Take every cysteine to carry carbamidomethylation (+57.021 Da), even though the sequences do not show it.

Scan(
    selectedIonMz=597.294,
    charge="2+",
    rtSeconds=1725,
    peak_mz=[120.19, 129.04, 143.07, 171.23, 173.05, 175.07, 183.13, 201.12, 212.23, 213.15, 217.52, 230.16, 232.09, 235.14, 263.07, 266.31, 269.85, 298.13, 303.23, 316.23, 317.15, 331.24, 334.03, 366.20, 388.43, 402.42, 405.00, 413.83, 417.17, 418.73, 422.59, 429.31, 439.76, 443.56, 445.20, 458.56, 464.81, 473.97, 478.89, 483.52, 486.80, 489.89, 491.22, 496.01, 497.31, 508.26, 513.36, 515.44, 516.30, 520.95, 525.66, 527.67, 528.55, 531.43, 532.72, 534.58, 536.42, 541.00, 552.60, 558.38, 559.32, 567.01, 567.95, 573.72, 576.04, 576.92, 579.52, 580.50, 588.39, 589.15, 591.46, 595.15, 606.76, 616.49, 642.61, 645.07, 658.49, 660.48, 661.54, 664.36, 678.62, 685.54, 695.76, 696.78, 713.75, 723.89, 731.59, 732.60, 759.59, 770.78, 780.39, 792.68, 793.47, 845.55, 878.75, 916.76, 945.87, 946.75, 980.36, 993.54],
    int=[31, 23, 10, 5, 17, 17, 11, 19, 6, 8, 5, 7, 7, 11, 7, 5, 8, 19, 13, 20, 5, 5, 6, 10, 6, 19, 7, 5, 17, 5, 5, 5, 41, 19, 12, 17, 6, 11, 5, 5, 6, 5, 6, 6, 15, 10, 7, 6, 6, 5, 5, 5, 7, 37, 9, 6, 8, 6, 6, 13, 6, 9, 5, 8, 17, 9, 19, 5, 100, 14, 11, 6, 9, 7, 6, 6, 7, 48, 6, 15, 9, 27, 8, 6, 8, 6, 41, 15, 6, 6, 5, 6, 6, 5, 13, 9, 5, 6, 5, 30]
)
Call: EADFAEEVKR
Est. probability: 99%
Modifications: none; Theoretical neutral mass: 1192.5724 Da; Bond coverage: 8 of 9; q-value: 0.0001; Residues the ladder does not order: E1-A2
Fragment assignments: F immonium (120.19); a2 (173.05); y1 (175.07); b2-H2O (183.13); b2 (201.12); b3-H2O (298.13); y2 (303.23); b3 (316.23); y3 (402.42); y7 2+ (439.76); b4-H2O (445.20); y8 2+ (497.31); y4 (531.43); precursor-H2O 2+ (588.39); y5 (660.48); y5 M+1 (661.54); y6 (731.59); y6 M+1 (732.60); y7 (878.75); y8 (993.54)

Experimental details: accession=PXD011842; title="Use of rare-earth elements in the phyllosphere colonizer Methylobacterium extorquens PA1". The material is from Methylorubrum extorquens PA1. The sample: strain: PA1; material: bacterial cells. The digesting enzyme was trypsin. For these measurements the instrument was Orbitrap Fusion and fragmentation was done by HCD. Fragment masses are of low resolution, good to about 0.5 m/z.